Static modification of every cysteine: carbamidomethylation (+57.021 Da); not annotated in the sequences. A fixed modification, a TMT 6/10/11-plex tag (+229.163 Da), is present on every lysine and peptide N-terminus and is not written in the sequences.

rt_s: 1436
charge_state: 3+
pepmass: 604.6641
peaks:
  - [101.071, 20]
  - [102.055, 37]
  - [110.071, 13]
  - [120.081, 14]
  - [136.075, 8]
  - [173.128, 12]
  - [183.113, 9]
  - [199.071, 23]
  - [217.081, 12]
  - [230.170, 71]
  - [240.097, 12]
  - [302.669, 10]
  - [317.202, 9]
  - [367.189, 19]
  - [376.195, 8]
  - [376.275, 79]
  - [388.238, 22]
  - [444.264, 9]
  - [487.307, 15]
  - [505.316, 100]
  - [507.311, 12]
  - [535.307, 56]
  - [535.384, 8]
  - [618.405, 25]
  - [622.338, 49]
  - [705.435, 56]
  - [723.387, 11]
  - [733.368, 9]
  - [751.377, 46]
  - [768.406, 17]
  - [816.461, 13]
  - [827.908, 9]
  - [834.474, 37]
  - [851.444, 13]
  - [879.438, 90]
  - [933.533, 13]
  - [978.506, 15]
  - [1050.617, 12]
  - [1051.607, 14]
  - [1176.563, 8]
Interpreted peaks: 376.275 y1 +K, 505.316 y2 +E, 618.405 y3 +L, 705.435 y4 +S, 834.474 y5 +E, 317.202 b1 +S, 388.238 b2 +A, 535.307 b3 +F, 622.338 b4 +S, 751.377 b5 +E, 879.438 b6 +Q, 978.506 b7 +V, 487.307 y2-H2O, 816.461 y5-H2O, 733.368 b5-H2O, 1176.563 b9-H2O, 507.311 a3, 723.387 a5, 851.444 a6, 199.071 SE-H2O internal, 217.081 SE internal, 101.071 imm(Q), 102.055 imm(E), 120.081 imm(F), 230.170 intact tag
Match: SAFSEQVESLEK (confidence 99%)
Elemental formula: C74[13C]8H132N16[15N]2O27
Calculated monoisotopic mass: 1810.9718 Da
Share of listed intensity explained: 83%
Backbone bonds with an ion: 11 of 11
Protein match: Biosis of lysosomal organelles complex 1 subunit 4 (BLOC1S4, A0A8V0XQL1)
Taxon: Gallus gallus
Measured neutral mass: 1810.970 Da

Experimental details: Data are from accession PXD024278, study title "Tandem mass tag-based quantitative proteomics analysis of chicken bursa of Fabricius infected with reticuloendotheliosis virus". The analysed material came from Gallus gallus. Experimental condition: strain: specific-pathogen-free chicken; material: bursa of Fabricius; fraction: 5. Proteolysis: trypsin. MS/MS on Q Exactive Plus, fragmentation by HCD.